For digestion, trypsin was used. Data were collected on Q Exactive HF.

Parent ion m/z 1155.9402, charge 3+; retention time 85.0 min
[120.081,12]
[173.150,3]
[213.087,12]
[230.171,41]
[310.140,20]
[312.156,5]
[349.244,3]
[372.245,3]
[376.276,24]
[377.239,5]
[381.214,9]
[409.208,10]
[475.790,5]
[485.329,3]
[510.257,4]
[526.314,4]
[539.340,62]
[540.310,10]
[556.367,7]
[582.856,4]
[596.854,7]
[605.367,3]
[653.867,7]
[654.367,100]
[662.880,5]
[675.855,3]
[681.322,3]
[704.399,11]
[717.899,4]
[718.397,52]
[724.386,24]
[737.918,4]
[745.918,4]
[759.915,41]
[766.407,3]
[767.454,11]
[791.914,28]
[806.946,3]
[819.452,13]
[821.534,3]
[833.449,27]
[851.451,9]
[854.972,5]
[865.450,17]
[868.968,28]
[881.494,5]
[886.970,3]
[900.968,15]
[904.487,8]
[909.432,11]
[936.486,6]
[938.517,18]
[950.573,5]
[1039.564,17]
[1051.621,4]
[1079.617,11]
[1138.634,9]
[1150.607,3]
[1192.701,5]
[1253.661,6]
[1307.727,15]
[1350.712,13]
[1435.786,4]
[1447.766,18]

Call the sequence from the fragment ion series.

The precursor is at m/z 1155.9402, its charge is 3+, and its neutral mass is 3464.799 Da.

y ladder, starting at 19.018 for water plus a proton, read from the C-terminus:
y1 376.276: +357.258 = K(+229.16)
y2 539.340: +163.064 = Y
y3 654.367: +115.027 = D
y4 767.454: +113.087 = L/I
y5 881.494: +114.040 = N
y6 938.517: +57.023 = G
y7 1039.564: +101.047 = T
y8 1138.634: +99.070 = V
y9 1253.661: +115.027 = D
y10 1350.712: +97.051 = P
y11 1447.766: +97.054 = P
Delta (MH+ - last y): 2018.04 = a gap (residues unknown)

b ladder, read from the N-terminal end, beginning with a proton (1.007):
b1 377.239: +376.232 = F with the terminal +229.16
b3 821.534: +444.295 = possibly K(+229.16) + S
b4 950.573: +129.039 = E
b5 1079.617: +129.044 = E
b6 1192.701: +113.084 = L/I
b7 1307.727: +115.026 = D
b8 1435.786: +128.059 = Q

Across the two ladders, b 1435.786 to the complement of y 1447.766: 583.26 = a gap (residues unknown)

From these steps alone: [TMT6plex]-F<444.295>EELDQ<583.26>PPDVTGNLDYK[TMT6plex]. Mass does not tell L from I, so L stands for either.

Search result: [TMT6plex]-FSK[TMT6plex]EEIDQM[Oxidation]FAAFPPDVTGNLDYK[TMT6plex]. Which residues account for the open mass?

444.295: SK[TMT6plex], 444.290 by calculation
583.26: M[Oxidation]FAAF, 583.246 by calculation
Its calculated mass is 3464.778 Da, and the precursor gives 3464.799.

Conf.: firm, 99%
Annotated peaks:
ion	m/z
y3	654.367
y2	539.340
b8(2+)	718.397
tag ion	230.171
b9(2+)	791.914
y11(2+)	724.386
y1	376.276
int PPD	310.140
y6	938.517
y11	1447.766
b10(2+)	865.450
y7	1039.564
b11(2+)	900.968
b7	1307.727
y10	1350.712
int PD	213.087
imm(F)	120.081
y4	767.454
b5	1079.617
b5(2+)	540.310
int PPDV	409.208
y8	1138.634
b6(2+)	596.854
y9	1253.661
b12(2+)	936.486
y5	881.494
int PDV	312.156
b4	950.573
b6	1192.701
b4(2+)	475.790
b1	377.239
b8	1435.786
a5	1051.621
int PPDVT	510.257
b3	821.534
y10(2+)	675.855
a1	349.244